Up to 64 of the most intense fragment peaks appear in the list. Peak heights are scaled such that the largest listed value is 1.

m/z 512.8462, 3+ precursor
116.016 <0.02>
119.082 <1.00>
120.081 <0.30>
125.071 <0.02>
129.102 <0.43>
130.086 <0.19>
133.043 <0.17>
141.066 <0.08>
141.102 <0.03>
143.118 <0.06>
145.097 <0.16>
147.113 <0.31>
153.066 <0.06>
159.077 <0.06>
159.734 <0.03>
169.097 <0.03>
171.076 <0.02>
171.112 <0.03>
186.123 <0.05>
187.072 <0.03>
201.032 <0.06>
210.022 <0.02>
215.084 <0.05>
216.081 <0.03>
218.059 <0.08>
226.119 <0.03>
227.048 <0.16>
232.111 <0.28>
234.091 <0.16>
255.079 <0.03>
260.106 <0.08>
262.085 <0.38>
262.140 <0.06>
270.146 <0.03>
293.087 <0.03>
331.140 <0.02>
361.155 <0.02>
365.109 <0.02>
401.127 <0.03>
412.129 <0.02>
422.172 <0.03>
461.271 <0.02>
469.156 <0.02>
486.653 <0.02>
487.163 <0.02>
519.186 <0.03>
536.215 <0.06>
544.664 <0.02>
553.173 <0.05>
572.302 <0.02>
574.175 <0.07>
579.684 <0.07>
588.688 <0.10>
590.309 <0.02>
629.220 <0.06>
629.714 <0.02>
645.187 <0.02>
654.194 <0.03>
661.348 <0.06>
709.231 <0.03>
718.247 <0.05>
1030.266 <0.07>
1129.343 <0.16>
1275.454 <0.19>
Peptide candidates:
  TC(cam)VADESAENC(cam)DK and a calcium ion in place of two protons (+37.947 Da), position not fixed by the fragments [90%]
Protein's organism: Homo sapiens
Ions assigned: 129.102 (y1-H2O); 262.085 (b2); 147.113 (y1); 1275.454 (y11); 130.086 (y1-NH3); 133.043 (immonium C(cam)); 234.091 (a2); 588.688 (y10 2+); 579.684 (y10-H2O 2+); 629.220 (y11-H2O 2+); 536.215 (y4); 262.140 (y2); 553.173 (y9 2+); 718.247 (y12 2+); 422.172 (y3); 709.231 (y12-H2O 2+); 519.186 (y4-NH3); 361.155 (b3); 629.714 (y11-NH3 2+); 544.664 (y9-NH3 2+)

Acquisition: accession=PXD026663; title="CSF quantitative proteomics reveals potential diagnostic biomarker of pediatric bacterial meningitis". Sample species: Homo sapiens. The sample: material: cerebrospinal fluid. The protein sample was treated with trypsin for digestion. The experiment used Q Exactive as its mass spectrometer. Fragment peaks have been charge-reduced to 1+ wherever their charge could be determined.